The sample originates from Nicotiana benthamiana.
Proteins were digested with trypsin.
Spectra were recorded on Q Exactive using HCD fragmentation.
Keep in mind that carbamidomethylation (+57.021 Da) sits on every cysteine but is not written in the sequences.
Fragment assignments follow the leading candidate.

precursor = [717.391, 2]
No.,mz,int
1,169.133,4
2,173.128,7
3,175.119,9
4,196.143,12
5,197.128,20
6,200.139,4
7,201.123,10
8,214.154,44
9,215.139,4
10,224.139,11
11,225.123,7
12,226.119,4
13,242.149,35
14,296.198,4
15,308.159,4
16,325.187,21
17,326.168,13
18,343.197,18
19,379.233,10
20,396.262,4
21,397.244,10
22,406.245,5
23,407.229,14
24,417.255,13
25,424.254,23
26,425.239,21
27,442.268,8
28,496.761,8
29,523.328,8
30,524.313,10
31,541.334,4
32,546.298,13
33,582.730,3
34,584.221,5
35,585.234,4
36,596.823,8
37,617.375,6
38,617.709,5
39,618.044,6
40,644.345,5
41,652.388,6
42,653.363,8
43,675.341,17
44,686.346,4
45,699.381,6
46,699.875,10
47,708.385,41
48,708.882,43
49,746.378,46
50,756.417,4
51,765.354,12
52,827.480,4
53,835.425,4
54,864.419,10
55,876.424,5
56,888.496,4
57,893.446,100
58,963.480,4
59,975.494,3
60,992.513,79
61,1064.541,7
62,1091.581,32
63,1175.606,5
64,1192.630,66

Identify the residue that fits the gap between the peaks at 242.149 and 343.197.
The spacing comes out at 101.048. That corresponds to threonine (T), residue mass 101.048.

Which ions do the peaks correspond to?
417.255 y3; 546.298 y4; 675.341 y5; 746.378 y6; 893.446 y7; 992.513 y8; 496.761 y8^2; 1091.581 y9; 1192.630 y10; 596.823 y10^2; 653.363 y11^2; 242.149 b2; 343.197 b3; 442.268 b4; 541.334 b5; 876.424 y7-NH3; 975.494 y8-NH3; 1175.606 y10-NH3; 224.139 b2-H2O; 225.123 b2-NH3; 325.187 b3-H2O; 326.168 b3-NH3; 424.254 b4-H2O; 425.239 b4-NH3; 523.328 b5-H2O; 524.313 b5-NH3; 214.154 a2; 708.385 p-H2O^2; 708.882 p-NH3^2; 173.128 int TV-CO; 197.128 int LT-H2O; 201.123 int TV; 215.139 int LT

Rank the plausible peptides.
  QLTVVFAEENRK - 0.99

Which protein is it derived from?
Serine/arginine-rich SC35-like splicing factor SCL30A (LOC104238643, A0A1U7XKE7, Nicotiana sylvestris), residues 106 to 117; it is shared, with other genes numbering 4.

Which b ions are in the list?
b2, b3, b4 and b5.

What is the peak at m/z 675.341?
Assignment for m/z 675.341: y5, i.e. the last 5 residues (EENRK), charge 1+.

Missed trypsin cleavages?
Number missed: 1, directly after R11.